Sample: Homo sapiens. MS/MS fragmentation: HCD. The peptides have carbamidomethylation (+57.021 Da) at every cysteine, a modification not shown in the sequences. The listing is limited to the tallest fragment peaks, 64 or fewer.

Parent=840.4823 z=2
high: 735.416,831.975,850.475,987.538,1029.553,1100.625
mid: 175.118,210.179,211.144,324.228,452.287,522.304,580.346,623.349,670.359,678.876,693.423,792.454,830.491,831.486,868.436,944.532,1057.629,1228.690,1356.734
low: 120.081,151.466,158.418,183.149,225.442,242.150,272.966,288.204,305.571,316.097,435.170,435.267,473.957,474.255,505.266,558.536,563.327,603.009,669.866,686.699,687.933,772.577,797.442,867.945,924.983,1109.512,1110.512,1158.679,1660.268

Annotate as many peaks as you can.
175.118 [y1], 288.204 [y2], 435.267 [y3], 522.304 [y4], 623.349 [y5], 850.475 [y7], 987.538 [y8], 1100.625 [y9], 1228.690 [y10], 1356.734 [y11], 678.876 [y11^2+], 735.416 [y12^2+], 211.144 [b2], 324.228 [b3], 452.287 [b4], 580.346 [b5], 693.423 [b6], 830.491 [b7], 944.532 [b8], 1057.629 [b9], 1158.679 [b10], 669.866 [y11-18^2+], 670.359 [y11-17^2+], 563.327 [b5-17], 183.149 [a2], 831.486 [parent-18^2+], 831.975 [parent-17^2+], 242.150 [LQ internal], 120.081 [imm(F)]

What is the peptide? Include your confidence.
1. PLLQQIHNITSFIR 0.99

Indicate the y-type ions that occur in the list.
y1, y2, y3, y4, y5, y7, y8, y9, y10, y11 and y12.